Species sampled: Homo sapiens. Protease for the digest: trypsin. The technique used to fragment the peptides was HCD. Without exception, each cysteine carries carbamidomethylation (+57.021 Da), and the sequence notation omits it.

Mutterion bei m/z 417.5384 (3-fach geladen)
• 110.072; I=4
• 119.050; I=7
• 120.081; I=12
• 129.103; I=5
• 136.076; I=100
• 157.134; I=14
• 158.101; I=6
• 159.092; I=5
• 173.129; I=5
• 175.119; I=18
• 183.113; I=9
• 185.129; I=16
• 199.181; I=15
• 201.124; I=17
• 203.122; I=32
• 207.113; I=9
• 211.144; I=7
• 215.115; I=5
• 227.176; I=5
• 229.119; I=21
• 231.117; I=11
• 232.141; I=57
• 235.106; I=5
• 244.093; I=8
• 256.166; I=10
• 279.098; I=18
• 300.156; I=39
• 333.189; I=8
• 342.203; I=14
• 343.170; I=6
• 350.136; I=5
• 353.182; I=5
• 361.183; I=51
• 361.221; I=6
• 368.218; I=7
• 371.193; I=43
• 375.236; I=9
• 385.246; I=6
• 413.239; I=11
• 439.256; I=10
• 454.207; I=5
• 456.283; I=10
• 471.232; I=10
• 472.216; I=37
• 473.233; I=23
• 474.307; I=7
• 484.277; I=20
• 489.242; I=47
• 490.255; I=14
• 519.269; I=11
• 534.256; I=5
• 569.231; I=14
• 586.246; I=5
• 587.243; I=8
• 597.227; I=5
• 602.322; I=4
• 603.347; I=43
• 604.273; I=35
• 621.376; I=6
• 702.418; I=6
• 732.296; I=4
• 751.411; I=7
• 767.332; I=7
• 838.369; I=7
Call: LDLAAYDQEGR (0.99)
Modifications: none
Molecular formula: C53H83N15O20
Precursor mass error: -0.4 ppm
Bond coverage: 9 of 10
From protein: Nuclear pore membrane glycoprotein 210 (NUP210, Q8TEM1)
Taxon: Homo sapiens
Measured neutral mass: 1249.593 Da
Matched peaks:
• 110.072; I=4 = unassigned
• 119.050; I=7 = unassigned
• 120.081; I=12 = unassigned
• 129.103; I=5 = unassigned
• 136.076; I=100 = Imm-Y
• 157.134; I=14 = LA-CO internal
• 158.101; I=6 = unassigned
• 159.092; I=5 = unassigned
• 173.129; I=5 = unassigned
• 175.119; I=18 = y(1)
• 183.113; I=9 = unassigned
• 185.129; I=16 = LA internal
• 199.181; I=15 = unassigned
• 201.124; I=17 = a(2)
• 203.122; I=32 = unassigned
• 207.113; I=9 = AY-CO internal
• 211.144; I=7 = unassigned
• 215.115; I=5 = y(2)-NH3
• 227.176; I=5 = unassigned
• 229.119; I=21 = b(2)
• 231.117; I=11 = unassigned
• 232.141; I=57 = y(2)
• 235.106; I=5 = AY internal
• 244.093; I=8 = DQ internal
• 256.166; I=10 = LAA internal
• 279.098; I=18 = YD internal
• 300.156; I=39 = DLA internal
• 333.189; I=8 = unassigned
• 342.203; I=14 = b(3)
• 343.170; I=6 = y(3)-H2O
• 350.136; I=5 = AYD internal
• 353.182; I=5 = unassigned
• 361.183; I=51 = y(3)
• 361.221; I=6 = unassigned
• 368.218; I=7 = unassigned
• 371.193; I=43 = DLAA internal
• 375.236; I=9 = unassigned
• 385.246; I=6 = a(4)
• 413.239; I=11 = b(4)
• 439.256; I=10 = unassigned
• 454.207; I=5 = unassigned
• 456.283; I=10 = a(5)
• 471.232; I=10 = y(4)-H2O
• 472.216; I=37 = y(4)-NH3
• 473.233; I=23 = unassigned
• 474.307; I=7 = unassigned
• 484.277; I=20 = b(5)
• 489.242; I=47 = y(4)
• 490.255; I=14 = unassigned
• 519.269; I=11 = unassigned
• 534.256; I=5 = unassigned
• 569.231; I=14 = unassigned
• 586.246; I=5 = unassigned
• 587.243; I=8 = y(5)-NH3
• 597.227; I=5 = unassigned
• 602.322; I=4 = unassigned
• 603.347; I=43 = unassigned
• 604.273; I=35 = y(5)
• 621.376; I=6 = unassigned
• 702.418; I=6 = unassigned
• 732.296; I=4 = unassigned
• 751.411; I=7 = unassigned
• 767.332; I=7 = y(6)
• 838.369; I=7 = y(7)